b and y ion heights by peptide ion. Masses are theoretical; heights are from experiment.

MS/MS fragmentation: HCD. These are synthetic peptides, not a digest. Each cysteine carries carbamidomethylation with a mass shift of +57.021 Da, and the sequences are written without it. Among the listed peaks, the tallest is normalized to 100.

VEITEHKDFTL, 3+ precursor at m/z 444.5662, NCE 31
132.102 : 100% <y1>,
229.118 : 86% <b2>,
233.150 : 50% <y2>,
380.703 : 19% <y6²⁺>,
495.748 : 39% <y8²⁺>,
552.290 : 23% <y9²⁺>,
623.340 : 45% <y5>,
760.399 : 40% <y6>,
990.489 : 41% <y8>

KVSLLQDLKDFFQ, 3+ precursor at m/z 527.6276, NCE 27
147.076 : 100% <y1>,
228.171 : 5% <b2>,
271.189 : 2% <b5²⁺>,
294.145 : 10% <y2>,
315.203 : 3% <b3>,
335.218 : 4% <b6²⁺>,
392.732 : 2% <b7²⁺>,
428.287 : 25% <b4>,
541.371 : 33% <b5>,
570.835 : 17% <b10²⁺>,
644.369 : 61% <b11²⁺>,
669.429 : 11% <b6>,
684.335 : 14% <y5>,
717.903 : 40% <b12²⁺>,
784.456 : 15% <b7>,
797.419 : 7% <y6>,
897.540 : 14% <b8>,
912.446 : 14% <y7>,
1025.635 : 3% <b9>,
1140.662 : 3% <b10>

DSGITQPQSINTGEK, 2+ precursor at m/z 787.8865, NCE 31
147.113 : 3% <y1>,
203.066 : 2% <b2>,
260.088 : 17% <b3>,
333.177 : 4% <y3>,
373.172 : 14% <b4>,
434.225 : 5% <y4>,
474.219 : 10% <b5>,
487.251 : 10% <y9²⁺>,
548.267 : 15% <y5>,
602.278 : 6% <b6>,
661.352 : 5% <y6>,
699.331 : 1% <b7>,
730.373 : 1% <y14²⁺>,
748.384 : 12% <y7>,
827.389 : 3% <b8>,
876.442 : 4% <y8>,
973.495 : 100% <y9>,
1101.553 : 5% <y10>,
1202.601 : 19% <y11>,
1459.739 : 1% <y14>

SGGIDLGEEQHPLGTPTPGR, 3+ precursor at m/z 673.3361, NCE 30
145.061 : 10% <b2>,
175.119 : 3% <y1>,
202.082 : 33% <b3>,
264.150 : 1% <y5²⁺>,
315.166 : 15% <b4>,
329.193 : 11% <y3>,
430.193 : 22% <b5>,
448.253 : 6% <y9²⁺>,
516.783 : 10% <y10²⁺>,
527.294 : 20% <y5>,
543.277 : 6% <b6>,
580.812 : 4% <y11²⁺>,
600.299 : 1% <b7>,
628.341 : 6% <y6>,
645.333 : 11% <y12²⁺>,
667.323 : 5% <b13²⁺>,
685.363 : 16% <y7>,
709.855 : 11% <y13²⁺>,
738.365 : 100% <y14²⁺>,
794.908 : 42% <y15²⁺>,
798.447 : 5% <y8>,
852.421 : 87% <y16²⁺>,
895.500 : 61% <y9>,
908.963 : 4% <y17²⁺>,
937.474 : 6% <y18²⁺>,
1032.558 : 7% <y10>

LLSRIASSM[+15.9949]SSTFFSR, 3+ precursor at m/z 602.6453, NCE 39
175.119 : 100% <y1>,
227.175 : 37% <b2>,
262.151 : 29% <y2>,
409.219 : 59% <y3>,
470.309 : 31% <b4>,
556.288 : 86% <y4>,
583.393 : 8% <b5>,
654.430 : 24% <b6>,
657.336 : 84% <y5>,
699.358 : 5% <b13²⁺>,
741.462 : 25% <b7>,
744.367 : 57% <y6>,
790.380 : 15% <y14²⁺>,
828.494 : 31% <b8>,
831.400 : 85% <y7>,
846.922 : 5% <y15²⁺>,
975.529 : 9% <b9>,
1062.561 : 5% <b10>

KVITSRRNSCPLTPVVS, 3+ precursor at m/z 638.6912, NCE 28
106.050 : 7% <y1>,
205.118 : 16% <y2>,
228.171 : 1% <b2>,
401.239 : 3% <y4>,
693.370 : 1% <y12²⁺>,
706.893 : 3% <b12²⁺>,
757.417 : 34% <b13²⁺>,
805.943 : 2% <b14²⁺>,
843.951 : 9% <y15²⁺>,
855.478 : 100% <b15²⁺>,
893.486 : 4% <y16²⁺>,
905.012 : 12% <b16²⁺>

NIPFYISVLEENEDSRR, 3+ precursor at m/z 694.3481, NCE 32
175.119 : 15% <y1>,
209.630 : 1% <y3²⁺>,
228.134 : 10% <b2>,
388.686 : 1% <y6²⁺>,
418.252 : 6% <y3>,
453.207 : 1% <y7²⁺>,
533.279 : 1% <y4>,
574.271 : 2% <y9²⁺>,
623.805 : 2% <y10²⁺>,
662.322 : 1% <y5>,
667.321 : 19% <y11²⁺>,
723.863 : 15% <y12²⁺>,
776.365 : 1% <y6>,
805.394 : 40% <y13²⁺>,
878.929 : 23% <y14²⁺>,
905.407 : 1% <y7>,
927.455 : 100% <y15²⁺>,
1034.450 : 1% <y8>,
1147.534 : 1% <y9>

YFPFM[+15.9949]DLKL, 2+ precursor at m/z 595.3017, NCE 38
132.102 : 23% <y1>,
260.197 : 100% <y2>,
311.139 : 27% <b2>,
373.281 : 51% <y3>,
391.709 : 4% <y6²⁺>,
440.236 : 52% <y7²⁺>,
488.308 : 27% <y4>,
635.343 : 49% <y5>,
782.412 : 65% <y6>,
879.464 : 97% <y7>